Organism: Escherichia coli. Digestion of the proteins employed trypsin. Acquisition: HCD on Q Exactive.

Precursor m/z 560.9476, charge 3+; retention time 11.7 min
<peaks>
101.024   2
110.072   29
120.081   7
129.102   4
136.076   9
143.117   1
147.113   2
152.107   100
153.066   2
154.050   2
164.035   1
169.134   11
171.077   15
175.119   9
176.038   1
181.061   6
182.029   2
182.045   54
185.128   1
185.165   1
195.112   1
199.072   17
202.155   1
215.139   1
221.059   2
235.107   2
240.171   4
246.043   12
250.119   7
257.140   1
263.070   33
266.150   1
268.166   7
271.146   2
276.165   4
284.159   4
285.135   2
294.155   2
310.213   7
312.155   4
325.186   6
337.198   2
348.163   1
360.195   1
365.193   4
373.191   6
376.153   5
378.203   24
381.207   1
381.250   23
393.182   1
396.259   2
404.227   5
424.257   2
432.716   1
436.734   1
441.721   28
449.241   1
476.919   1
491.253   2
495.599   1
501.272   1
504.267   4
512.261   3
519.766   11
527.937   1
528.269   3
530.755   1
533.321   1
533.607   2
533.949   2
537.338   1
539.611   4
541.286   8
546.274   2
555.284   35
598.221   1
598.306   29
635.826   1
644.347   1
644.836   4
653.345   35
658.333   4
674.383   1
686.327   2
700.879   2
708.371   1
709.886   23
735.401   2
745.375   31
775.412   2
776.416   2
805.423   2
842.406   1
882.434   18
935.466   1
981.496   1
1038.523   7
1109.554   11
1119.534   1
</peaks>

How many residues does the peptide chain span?
14 residues in total.

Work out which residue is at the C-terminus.
Arginine, symbol R.

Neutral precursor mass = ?
A neutral mass of 1679.821 Da follows from (m/z − 1.00728) × 3.

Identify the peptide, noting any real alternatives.
DM[Oxidation]LK[Crotonyl]AGVHFGHQTR
P(correct): 0.99

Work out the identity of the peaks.
| m/z | ion |
|---|---|
| 110.07 | imm. H |
| 120.08 | imm. F |
| 175.12 | y1 |
| 199.07 | b2-CH4SO |
| 240.17 | int K[Crotonyl]A-CO |
| 257.14 | int HF-CO |
| 263.07 | b2 |
| 268.17 | int K[Crotonyl]A |
| 271.15 | y4++ |
| 276.17 | y2 |
| 285.14 | int HF |
| 294.16 | int GVH |
| 310.21 | int LK[Crotonyl] |
| 312.16 | b3-CH4SO |
| 325.19 | int K[Crotonyl]AG |
| 348.16 | a3 |
| 365.19 | int AGVH |
| 373.19 | y6++ |
| 376.15 | b3 |
| 381.25 | int LK[Crotonyl]A |
| 404.23 | y3 |
| 424.26 | int K[Crotonyl]AGV |
| 432.72 | y7-H2O++ |
| 441.72 | y7++ |
| 491.25 | y8++ |
| 519.77 | y9++ |
| 539.61 | precursor-CH4SO+++ |
| 541.29 | y4 |
| 546.27 | y10-H2O++ |
| 555.28 | y10++ |
| 598.31 | y5 |
| 644.84 | y11-NH3++ |
| 653.35 | y11++ |
| 700.88 | y12-H2O++ |
| 709.89 | y12++ |
| 735.40 | b7-CH4SO |
| 745.38 | y6 |
| 882.43 | y7 |
| 981.50 | y8 |
| 1038.52 | y9 |
| 1109.55 | y10 |

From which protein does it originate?
Small ribosomal subunit protein uS2 (rpsB, P0A7V2), residues 8 to 21.

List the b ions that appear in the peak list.
b2 and b3.